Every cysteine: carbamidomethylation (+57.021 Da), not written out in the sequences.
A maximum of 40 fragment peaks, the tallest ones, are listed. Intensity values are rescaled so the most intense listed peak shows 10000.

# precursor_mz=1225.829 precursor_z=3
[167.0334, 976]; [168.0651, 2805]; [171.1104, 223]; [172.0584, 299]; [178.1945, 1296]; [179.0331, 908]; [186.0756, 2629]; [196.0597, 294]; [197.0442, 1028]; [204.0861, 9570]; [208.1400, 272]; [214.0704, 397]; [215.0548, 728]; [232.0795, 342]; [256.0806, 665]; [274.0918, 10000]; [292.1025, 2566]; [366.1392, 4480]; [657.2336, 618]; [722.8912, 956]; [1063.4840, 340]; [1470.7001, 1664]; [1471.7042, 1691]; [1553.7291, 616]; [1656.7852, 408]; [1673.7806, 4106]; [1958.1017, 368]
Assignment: not identified
Observed mass: 3674.465 Da

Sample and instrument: The sample originates from Homo sapiens. Recorded for this sample: material: retinal pigment epithelium, organelle-enriched fraction; clinical group: early AMD (Minnesota Grading System stage 2). Proteolysis was carried out with trypsin. The mass spectrometer was Orbitrap Fusion Lumos.